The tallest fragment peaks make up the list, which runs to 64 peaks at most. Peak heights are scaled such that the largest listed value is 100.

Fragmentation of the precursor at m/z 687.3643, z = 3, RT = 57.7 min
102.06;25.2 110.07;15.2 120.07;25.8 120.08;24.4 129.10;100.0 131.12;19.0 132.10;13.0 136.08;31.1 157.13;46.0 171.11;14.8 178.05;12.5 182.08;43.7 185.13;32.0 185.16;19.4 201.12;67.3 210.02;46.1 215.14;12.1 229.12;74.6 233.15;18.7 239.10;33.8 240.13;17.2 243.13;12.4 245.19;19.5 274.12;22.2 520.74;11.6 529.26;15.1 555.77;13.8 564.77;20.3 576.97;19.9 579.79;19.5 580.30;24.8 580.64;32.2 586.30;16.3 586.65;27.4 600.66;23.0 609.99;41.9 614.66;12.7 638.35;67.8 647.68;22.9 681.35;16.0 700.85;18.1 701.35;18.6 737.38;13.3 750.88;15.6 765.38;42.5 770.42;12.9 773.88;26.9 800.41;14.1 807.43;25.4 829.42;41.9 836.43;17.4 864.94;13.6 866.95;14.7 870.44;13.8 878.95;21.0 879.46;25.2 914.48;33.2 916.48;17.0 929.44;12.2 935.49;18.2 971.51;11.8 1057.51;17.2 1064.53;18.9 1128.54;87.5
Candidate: DLVKERSSQDLEEKVAIT
Posterior probability: 99%
Not ruled out: none
Formula: C87H150N24O33 | Calculated monoisotopic mass: 2059.0797 Da | Mass error: -4.2 ppm | Backbone bonds with an ion: 9 of 17 | From protein: 2-oxoglutarate dehydrogenase-like, mitochondrial (OGDHL, Q9ULD0) | Position in protein: 897-914 | Observed mass: 2059.071 Da | Termini: one end was not made by the enzyme | Residues the ladder does not order: D1-L2, K4-D10, L11-E12
Explained peaks: 120.07 [y1] | 233.15 [y2] | 866.95 [y15 2+] | 916.48 [y16 2+] | 229.12 [b2] | 579.79 [b10 2+] | 700.85 [b12 2+] | 765.38 [b13 2+] | 829.42 [b14 2+] | 878.95 [b15 2+] | 914.48 [b16 2+] | 102.06 [y1-H2O] | 215.14 [y2-H2O] | 870.44 [b15-NH3 2+] | 201.12 [a2] | 681.35 [prec-H2O 3+] | 701.35 [b12 2+ isotope] | 879.46 [b15 2+ isotope]

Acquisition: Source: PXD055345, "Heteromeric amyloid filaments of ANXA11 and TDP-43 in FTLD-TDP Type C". The sample comes from Homo sapiens. Experimental condition: material: prefrontal cortex, sarkosyl-insoluble filament extract; clinical group: FTLD-TDP type C; extract: sarkosyl-insoluble, chymotrypsin digest; fraction: 2. For digestion, chymotrypsin was used. Instrument used: Q Exactive Plus. Fragmentation used: HCD.